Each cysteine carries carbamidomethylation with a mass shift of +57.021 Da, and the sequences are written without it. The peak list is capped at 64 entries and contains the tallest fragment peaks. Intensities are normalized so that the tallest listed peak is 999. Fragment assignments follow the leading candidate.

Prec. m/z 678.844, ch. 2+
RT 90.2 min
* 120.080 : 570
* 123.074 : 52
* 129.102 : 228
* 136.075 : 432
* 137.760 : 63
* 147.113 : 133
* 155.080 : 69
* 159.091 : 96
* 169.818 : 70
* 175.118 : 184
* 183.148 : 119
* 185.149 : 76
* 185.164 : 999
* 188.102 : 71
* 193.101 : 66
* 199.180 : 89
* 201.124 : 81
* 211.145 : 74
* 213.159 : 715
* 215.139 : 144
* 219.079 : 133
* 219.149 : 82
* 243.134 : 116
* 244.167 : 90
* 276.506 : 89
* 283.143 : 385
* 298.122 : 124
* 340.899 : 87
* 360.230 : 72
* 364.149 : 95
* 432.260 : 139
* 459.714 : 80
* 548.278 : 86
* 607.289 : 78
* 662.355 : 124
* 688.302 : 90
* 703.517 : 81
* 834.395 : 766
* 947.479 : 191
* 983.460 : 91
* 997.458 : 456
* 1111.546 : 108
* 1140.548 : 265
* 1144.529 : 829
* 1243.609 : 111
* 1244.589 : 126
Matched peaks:
y(1)+ +K	147.113
y(3)+ +WV	432.260
y(5)+ +ET	662.355
y(7)+ +GD	834.395
y(8)+ +Y	997.458
y(9)+ +F	1144.529
y(10)+ +V	1243.609
b(2)+ +IV	213.159
b(3)+ +F	360.230
y(1)-H2O+	129.102
a(2)+	185.164
F immonium	120.080
Y immonium	136.075
W immonium	159.091
Proposed sequence: IVFYGDETWVK (99%)
Formula: C66H93N13O18
Calculated mass: 1355.6762 Da
Share of listed intensity explained: 61%
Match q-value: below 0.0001
Protein's organism: Homo sapiens
Observed mass: 1355.673 Da
Residues whose order the peaks leave open: G5-D6, E7-T8, W9-V10

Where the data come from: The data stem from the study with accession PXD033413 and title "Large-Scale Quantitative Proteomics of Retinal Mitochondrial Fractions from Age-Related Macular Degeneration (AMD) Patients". Sample from Homo sapiens. Sample details: material: retinal pigment epithelium, organelle-enriched fraction; clinical group: no AMD (Minnesota Grading System stage 1). Proteolysis: trypsin. Acquired on Orbitrap Fusion Lumos.